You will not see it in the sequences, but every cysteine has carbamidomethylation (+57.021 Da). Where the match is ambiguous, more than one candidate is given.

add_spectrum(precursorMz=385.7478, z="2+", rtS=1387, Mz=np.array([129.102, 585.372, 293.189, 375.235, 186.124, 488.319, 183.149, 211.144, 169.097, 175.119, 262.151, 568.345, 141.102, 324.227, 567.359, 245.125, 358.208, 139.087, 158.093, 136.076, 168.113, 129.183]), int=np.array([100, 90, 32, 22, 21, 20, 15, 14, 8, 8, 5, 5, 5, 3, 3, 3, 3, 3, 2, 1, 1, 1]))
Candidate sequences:
1. GKPLISR, 99%
Calculated monoisotopic mass: 769.4810 Da
Bonds covered: 5 of 6
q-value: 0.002
Protein: AP-1 complex subunit mu-2 (AP1M2, Q9Y6Q5)
Location: 13-19
Taxon: Homo sapiens
Observed mass: 769.481 Da
Order taken from the database: G1-K2
Marked peaks: y5 at 585.372 | y5++ at 293.189 | y3 at 375.235 | b2 at 186.124 | y4 at 488.319 | int. PL-CO at 183.149 | int. PL at 211.144 | b2-NH3 at 169.097 | y1 at 175.119 | y2 at 262.151 | y5-NH3 at 568.345 | int. PLI at 324.227 | y5-H2O at 567.359 | y2-NH3 at 245.125 | y3-NH3 at 358.208 | y1-NH3 at 158.093 | b2-H2O at 168.113

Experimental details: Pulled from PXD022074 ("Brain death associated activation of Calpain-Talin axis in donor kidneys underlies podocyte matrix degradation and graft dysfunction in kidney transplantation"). The sample under study is from Homo sapiens. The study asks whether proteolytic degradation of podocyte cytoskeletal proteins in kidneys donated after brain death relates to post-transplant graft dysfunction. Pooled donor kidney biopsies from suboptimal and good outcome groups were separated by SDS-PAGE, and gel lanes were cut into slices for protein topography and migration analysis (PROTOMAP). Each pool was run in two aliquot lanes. Experimental condition: run type: fraction series; material: kidney cortex biopsy, pooled; fraction: gel slice 14. enzyme=trypsin. Data were collected on Q Exactive HF.